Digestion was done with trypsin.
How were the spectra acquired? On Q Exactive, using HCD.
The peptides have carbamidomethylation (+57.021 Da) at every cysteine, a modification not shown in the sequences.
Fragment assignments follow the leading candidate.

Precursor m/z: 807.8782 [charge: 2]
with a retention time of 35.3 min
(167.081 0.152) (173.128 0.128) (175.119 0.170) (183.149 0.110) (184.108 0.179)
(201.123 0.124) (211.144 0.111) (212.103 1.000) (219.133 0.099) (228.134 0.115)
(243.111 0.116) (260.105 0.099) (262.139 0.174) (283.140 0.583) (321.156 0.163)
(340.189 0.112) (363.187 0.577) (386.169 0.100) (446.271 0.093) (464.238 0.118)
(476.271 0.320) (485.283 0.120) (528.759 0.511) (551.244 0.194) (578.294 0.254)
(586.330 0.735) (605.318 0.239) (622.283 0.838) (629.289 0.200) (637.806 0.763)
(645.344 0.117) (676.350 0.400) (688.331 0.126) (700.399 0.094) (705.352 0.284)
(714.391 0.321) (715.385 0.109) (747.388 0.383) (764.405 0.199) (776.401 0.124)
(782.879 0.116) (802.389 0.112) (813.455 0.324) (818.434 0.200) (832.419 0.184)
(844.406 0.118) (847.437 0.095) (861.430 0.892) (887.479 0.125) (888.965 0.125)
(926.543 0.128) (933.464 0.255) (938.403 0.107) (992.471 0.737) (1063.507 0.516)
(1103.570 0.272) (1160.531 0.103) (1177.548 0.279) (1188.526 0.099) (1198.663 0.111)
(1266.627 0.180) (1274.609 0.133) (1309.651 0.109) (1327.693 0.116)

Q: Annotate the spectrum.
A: 262.139 -> y2, 283.140 -> int. PNA, 363.187 -> y3, 386.169 -> int. NAAE, 476.271 -> y4, 605.318 -> y5, 629.289 -> y12-NH3++, 637.806 -> y12++, 676.350 -> y6, 747.388 -> y7, 844.406 -> y8-NH3, 861.430 -> y8, 992.471 -> y9, 1063.507 -> y10, 1160.531 -> y11-NH3, 1177.548 -> y11, 1274.609 -> y12

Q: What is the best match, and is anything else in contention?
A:
1. QDPPNAMNAAEITDK (very strong)

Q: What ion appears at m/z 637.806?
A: The signal at m/z 637.806 corresponds to y12++, namely the last 12 residues (PNAMNAAEITDK), charge 2+.

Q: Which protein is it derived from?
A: ADP-ribosylation factor (ARF1, A7IYM9), residues 128 to 142.

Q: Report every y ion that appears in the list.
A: y2, y3, y4, y5, y6, y7, y8, y9, y10, y11 and y12.